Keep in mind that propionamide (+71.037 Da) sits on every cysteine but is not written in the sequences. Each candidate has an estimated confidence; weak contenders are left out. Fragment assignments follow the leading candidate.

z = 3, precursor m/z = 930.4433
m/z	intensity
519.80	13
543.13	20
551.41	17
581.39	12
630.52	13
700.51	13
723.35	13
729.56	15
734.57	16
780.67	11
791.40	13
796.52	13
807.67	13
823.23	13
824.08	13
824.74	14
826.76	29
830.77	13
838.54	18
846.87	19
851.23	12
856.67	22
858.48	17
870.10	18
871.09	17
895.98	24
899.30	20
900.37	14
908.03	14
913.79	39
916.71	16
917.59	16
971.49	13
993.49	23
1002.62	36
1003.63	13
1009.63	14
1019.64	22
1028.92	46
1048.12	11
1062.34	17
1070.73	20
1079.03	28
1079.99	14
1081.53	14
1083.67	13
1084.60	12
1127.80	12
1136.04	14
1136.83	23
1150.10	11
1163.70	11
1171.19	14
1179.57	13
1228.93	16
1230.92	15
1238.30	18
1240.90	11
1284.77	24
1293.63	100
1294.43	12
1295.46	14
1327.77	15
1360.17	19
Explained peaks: 1028.92 is b20++ | 826.76 is b8 | 551.41 is b5 | 734.57 is y7 | 1228.93 is b24++ | 1230.92 is y12 | 1171.19 is b23++ | 1136.04 is b22++ | 824.08 is b16++ | 1083.67 is b11 | 780.67 is b15++
Ranking: {"HLSNVSSTGSIDM(+15.99)VDSPQLATLADEVS": "60%", "something unlisted": "40%"}

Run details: The analysed material came from Homo sapiens. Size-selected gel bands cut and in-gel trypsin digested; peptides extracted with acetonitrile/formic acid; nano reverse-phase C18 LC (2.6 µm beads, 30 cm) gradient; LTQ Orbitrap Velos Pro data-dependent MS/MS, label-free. Experimental condition: material: neurons. Cleavage enzyme: trypsin. These are CID spectra acquired on LTQ Orbitrap Velos. Fragment m/z values are accurate only to about 0.5.